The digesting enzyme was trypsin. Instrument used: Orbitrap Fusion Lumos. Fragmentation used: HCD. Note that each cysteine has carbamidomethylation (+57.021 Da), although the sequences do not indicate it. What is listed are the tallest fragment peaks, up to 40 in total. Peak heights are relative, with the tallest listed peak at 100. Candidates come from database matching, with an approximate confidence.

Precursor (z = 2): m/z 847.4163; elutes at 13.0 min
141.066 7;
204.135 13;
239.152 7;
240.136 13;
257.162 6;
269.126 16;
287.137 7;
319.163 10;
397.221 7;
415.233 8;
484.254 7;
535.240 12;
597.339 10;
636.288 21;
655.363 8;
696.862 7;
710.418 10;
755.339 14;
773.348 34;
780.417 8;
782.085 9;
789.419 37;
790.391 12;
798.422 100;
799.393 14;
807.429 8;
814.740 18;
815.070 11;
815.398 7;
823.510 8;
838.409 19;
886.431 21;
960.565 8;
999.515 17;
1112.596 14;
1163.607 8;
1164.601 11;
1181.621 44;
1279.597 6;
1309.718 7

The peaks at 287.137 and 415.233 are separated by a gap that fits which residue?
The residue mass of lysine (K) is 128.095, which matches the gap of 128.096.

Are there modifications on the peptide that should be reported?
Yes. Reportable: phosphorylation on S5.

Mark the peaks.
y2	204.135
y3	319.163
y5	535.240
y6	636.288
y7	773.348
y8	886.431
y9	999.515
y10	1112.596
y11	1279.597
b3	287.137
b4	415.233
y7-18	755.339
y11-98	1181.621
y12-98	1309.718
y12-98^2	655.363
b2-18	141.066
b3-18	269.126
b4-18	397.221
b5-98	484.254
b6-98	597.339
b7-98	710.418
b7-18	790.391
b8-98	823.510
b9-98	960.565
b13-98^2	696.862
prec-98^2	798.422
prec-18^2	838.409
int(QK)	257.162

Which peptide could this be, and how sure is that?
GTQKS[Phospho]IIIHTSEDGK - very high, 99%

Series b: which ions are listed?
b3 and b4.

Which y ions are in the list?
y2, y3, y5, y6, y7, y8, y9, y10 and y11.

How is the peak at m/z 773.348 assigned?
Assignment for m/z 773.348: y7, i.e. the last 7 residues (HTSEDGK), charge 1+.

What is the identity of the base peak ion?
m/z 798.422, ion prec-98^2, the whole peptide after loss of phosphoric acid.